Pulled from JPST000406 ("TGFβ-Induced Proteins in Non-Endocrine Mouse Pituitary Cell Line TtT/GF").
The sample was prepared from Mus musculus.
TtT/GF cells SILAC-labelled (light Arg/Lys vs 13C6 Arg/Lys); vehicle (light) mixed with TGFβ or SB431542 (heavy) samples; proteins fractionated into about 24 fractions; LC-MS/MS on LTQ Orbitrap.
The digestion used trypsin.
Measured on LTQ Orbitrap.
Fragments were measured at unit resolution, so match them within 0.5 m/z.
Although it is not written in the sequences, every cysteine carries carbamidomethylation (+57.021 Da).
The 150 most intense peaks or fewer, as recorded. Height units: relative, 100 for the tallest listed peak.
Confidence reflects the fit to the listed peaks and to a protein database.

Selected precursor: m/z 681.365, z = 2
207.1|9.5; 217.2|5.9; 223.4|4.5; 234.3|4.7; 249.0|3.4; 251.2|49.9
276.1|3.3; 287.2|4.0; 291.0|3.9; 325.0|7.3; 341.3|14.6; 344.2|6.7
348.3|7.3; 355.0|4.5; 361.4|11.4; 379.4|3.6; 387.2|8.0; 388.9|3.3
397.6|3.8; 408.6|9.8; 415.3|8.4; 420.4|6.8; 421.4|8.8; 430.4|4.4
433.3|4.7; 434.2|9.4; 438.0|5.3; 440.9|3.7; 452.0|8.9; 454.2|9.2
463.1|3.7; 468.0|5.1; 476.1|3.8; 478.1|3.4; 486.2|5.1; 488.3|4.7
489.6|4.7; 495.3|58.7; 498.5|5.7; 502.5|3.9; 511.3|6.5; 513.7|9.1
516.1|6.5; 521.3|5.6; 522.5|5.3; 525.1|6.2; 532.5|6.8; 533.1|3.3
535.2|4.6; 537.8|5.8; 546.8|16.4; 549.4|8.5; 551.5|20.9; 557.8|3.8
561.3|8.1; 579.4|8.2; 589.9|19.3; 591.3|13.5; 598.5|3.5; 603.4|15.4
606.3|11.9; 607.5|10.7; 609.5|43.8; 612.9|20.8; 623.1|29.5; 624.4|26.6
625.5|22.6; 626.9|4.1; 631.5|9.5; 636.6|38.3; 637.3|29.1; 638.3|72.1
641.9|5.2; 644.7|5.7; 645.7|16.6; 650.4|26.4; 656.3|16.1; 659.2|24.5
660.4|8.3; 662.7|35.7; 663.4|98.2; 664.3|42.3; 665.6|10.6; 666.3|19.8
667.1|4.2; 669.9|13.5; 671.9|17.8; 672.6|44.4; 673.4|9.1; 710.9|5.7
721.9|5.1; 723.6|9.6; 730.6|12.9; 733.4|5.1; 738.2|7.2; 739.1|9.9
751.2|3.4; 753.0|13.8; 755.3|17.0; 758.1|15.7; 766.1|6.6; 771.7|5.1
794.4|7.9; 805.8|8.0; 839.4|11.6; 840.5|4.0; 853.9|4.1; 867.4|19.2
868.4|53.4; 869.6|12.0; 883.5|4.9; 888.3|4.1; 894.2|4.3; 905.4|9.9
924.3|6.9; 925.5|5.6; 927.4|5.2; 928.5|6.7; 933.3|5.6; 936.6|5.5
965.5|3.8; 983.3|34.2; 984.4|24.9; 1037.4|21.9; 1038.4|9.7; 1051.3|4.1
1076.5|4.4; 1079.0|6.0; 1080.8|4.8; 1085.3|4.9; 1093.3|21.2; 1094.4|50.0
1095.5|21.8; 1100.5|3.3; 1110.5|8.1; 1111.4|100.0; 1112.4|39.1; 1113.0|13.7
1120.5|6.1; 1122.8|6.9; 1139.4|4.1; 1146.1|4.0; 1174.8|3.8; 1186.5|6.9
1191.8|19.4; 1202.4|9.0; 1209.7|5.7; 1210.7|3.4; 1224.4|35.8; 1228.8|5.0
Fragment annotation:
1111.4: y10
495.3: y5
868.4: y8
251.2: b2
672.6: precursor-H2O++
1112.4: y10 isotope
1224.4: y11
983.3: y9
624.4: y6
984.4: y9 isotope
1037.4: b9
612.9: y11++
867.4: b7
755.3: y7
1038.4: b9 isotope
207.1: y2-NH3
325.0: y3
924.3: b8
1120.5: b10-H2O
965.5: y9-H2O
476.1: b4-H2O
Matches:
- HLQDLMEGLTAK(+6) (confidence 99%)
Chemical formula: C52[13C]6H98N16O19S
Calculated mass: 1360.7116 Da
Bond coverage: 9 of 11
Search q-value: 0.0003
Precursor neutral mass: 1360.715 Da